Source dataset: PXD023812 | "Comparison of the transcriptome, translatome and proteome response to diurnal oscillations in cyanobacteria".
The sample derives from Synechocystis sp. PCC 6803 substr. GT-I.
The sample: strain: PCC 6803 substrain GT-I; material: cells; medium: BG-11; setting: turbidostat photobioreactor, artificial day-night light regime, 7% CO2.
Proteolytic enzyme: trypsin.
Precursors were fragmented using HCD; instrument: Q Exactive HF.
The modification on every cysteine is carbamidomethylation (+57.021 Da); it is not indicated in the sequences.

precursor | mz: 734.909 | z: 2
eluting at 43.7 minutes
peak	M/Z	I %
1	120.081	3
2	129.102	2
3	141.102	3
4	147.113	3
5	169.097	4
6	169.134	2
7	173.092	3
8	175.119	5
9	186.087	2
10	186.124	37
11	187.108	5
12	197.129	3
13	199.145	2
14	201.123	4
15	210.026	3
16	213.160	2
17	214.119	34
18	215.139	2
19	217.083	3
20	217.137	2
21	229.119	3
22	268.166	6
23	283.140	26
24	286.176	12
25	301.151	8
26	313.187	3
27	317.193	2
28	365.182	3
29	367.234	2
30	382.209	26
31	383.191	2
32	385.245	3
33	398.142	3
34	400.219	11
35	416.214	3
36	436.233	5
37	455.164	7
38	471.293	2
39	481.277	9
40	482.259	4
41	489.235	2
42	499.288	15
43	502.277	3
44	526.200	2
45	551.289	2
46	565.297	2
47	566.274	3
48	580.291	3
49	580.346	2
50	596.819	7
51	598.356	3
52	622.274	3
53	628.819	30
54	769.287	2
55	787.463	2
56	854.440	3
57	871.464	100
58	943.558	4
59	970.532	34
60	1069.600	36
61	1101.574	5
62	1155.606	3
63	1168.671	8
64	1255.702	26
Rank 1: NVSVVVPTLNEAAR - very high, 99%
Modifications: none
Calculated mass: 1467.8045 Da
Cleavages seen: 7 of 13
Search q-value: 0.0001
Annotated peaks:
internal VS-18	169.097
internal VP-28	169.134
y1	175.119
a2	186.124
internal VS	187.108
internal VP	197.129
internal VV	199.145
b2	214.119
internal TL	215.139
internal VSV-18	268.166
b3-18	283.140
internal VSV	286.176
b3	301.151
y3	317.193
b4-18	382.209
b4-17	383.191
internal VSVV	385.245
b4	400.219
y8^2	436.233
a5	471.293
b5-18	481.277
b5-17	482.259
b5	499.288
b6-18	580.346
b6	598.356
y8-17	854.440
y8	871.464
y9	970.532
y10	1069.600
y11	1168.671
y12	1255.702